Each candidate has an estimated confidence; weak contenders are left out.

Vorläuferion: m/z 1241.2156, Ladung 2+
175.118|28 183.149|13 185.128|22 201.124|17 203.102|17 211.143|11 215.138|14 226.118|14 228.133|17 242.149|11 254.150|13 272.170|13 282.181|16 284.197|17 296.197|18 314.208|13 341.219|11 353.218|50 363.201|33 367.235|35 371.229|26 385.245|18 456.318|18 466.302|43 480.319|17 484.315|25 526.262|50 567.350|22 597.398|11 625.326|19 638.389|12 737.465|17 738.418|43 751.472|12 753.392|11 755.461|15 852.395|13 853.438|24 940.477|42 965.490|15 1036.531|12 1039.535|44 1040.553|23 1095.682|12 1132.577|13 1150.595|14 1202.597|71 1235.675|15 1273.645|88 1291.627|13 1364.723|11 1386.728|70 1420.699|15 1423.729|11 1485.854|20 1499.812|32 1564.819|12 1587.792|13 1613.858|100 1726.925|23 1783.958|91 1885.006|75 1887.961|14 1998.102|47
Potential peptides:
  LAVSILTGINLLAYVSDLVYSTR (0.90)
PTMs: none
Formula: C114H189N27O34
Mass error: +11.1 ppm
Explained intensity: 74%
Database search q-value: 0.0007
From protein: Myeloid-associated differentiation marker (Myadm, O35682)
Observed mass: 2480.417 Da
Order taken from the database: L1-A2, S21-T22
Assignments:
175.12,y(1)
185.13,b(2)
201.12,internal-SI
215.14,internal-LT
228.13,internal-IN
284.20,b(3)
296.20,internal-SIL-H2O
314.21,internal-SIL
341.22,internal-INL
353.22,b(4)-H2O
363.20,y(3)
371.23,b(4)
385.25,internal-ILTG
456.32,a(5)
466.30,b(5)-H2O
484.32,b(5)
526.26,y(4)
597.40,b(6)
625.33,y(5)
737.47,b(8)-H2O
738.42,y(6)
755.46,b(8)
853.44,y(7)
940.48,y(8)
1039.54,y(9)
1095.68,b(11)
1202.60,y(10)
1273.65,y(11)
1386.73,y(12)
1499.81,y(13)
1613.86,y(14)
1726.93,y(15)
1783.96,y(16)
1885.01,y(17)
1998.10,y(18)

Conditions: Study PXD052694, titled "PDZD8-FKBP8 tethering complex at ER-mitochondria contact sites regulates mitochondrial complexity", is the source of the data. In terms of species, the sample is from Mus musculus. Conditions of this sample: strain: Neuro2a; material: cells; genotype: Pdzd8-V5-TurboID knock-in; treatment: biotin; dose: 50 µM; time: 30 min; medium: DMEM complete; extract: streptavidin-enriched biotinylated peptides. Proteolysis was carried out with trypsin. The mass spectrometer was Q Exactive.